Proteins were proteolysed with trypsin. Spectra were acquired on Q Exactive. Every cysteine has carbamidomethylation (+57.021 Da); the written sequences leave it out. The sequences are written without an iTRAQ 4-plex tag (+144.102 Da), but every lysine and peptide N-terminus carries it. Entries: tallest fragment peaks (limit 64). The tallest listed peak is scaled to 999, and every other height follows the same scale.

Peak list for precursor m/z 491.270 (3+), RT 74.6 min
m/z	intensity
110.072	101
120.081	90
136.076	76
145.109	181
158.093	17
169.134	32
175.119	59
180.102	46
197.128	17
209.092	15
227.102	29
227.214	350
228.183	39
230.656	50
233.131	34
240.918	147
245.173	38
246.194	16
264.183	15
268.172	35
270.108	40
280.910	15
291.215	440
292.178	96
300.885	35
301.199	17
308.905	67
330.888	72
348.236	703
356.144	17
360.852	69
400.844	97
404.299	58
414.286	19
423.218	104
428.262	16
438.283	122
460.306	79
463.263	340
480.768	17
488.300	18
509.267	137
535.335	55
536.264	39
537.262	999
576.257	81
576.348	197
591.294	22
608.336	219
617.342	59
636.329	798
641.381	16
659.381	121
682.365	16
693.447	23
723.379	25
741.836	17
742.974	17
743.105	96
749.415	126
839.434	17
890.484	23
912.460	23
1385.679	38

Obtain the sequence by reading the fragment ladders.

Precursor (3+) at m/z 491.270: neutral mass 1470.788 Da.

y ions: C-terminus first, starting mass water plus a proton (19.018):
y1 291.215: +272.197 = K(+144.10)
y2 348.236: +57.021 = G
y3 463.263: +115.027 = D
y4 576.348: +113.085 = L/I
y5 723.379: +147.031 = M(+15.99)
Remainder from the last y ion to MH+: 748.42 = an unresolved gap

Reading from the N-terminal end, the b series starts at a proton (1.007):
b1 292.178: +291.171 = F with the terminal +144.10
b2 423.218: +131.040 = M
b3 537.262: +114.044 = N
b4 636.329: +99.067 = V
b5 749.415: +113.086 = L/I

The spectrum matches FMNVLM[Oxidation]IDGK, whose calculated mass is 1470.782 Da. The ladders do not distinguish L from I.

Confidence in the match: secure, 99%
Marked peaks: 537.26 -> b3, 636.33 -> b4, 348.24 -> y2, 291.22 -> y1, 463.26 -> y3, 608.34 -> a4, 576.35 -> y4, 145.11 -> cleaved tag, 509.27 -> a3, 749.42 -> b5, 659.38 -> y5-CH4SO, 423.22 -> b2, 292.18 -> b1, 120.08 -> immonium F, 723.38 -> y5, 264.18 -> a1